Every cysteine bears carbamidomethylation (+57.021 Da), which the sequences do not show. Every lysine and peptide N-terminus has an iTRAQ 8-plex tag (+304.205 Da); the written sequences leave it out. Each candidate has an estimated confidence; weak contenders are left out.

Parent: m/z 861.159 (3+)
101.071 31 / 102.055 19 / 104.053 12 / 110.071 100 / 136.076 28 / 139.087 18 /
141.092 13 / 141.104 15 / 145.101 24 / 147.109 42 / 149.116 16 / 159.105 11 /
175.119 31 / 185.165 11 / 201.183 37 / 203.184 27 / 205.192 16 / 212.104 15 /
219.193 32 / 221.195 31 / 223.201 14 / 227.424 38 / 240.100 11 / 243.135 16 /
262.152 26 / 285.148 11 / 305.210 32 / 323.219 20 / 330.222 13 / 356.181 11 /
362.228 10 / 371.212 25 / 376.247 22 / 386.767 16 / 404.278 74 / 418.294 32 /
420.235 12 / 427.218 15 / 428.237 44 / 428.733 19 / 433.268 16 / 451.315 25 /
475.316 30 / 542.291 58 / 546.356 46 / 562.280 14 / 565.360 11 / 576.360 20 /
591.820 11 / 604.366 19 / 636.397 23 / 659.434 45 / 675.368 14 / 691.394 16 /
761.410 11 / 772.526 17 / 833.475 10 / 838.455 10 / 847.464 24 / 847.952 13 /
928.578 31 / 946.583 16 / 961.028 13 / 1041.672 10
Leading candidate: GAIILSSLLQSSDQEVANK, probability 99%
Modifications: only the fixed ones
Explained peaks:
mz,ion
546.356,b3
659.434,b4
305.210,whole tag
928.578,b7-H2O
101.071,imm Q
451.315,y1
636.397,y3
102.055,imm E
772.526,b5
433.268,b2
946.583,b7
565.360,y2
1041.672,b8-H2O
362.228,b1

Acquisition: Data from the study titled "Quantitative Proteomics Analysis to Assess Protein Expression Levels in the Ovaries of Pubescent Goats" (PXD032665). Source organism: Capra hircus. Experimental condition: strain: Anhui white goat; material: ovary; itraq mix: prepubertal and pubertal ovaries. Enzyme used for proteolysis: trypsin. The mass spectrometer was Q Exactive HF.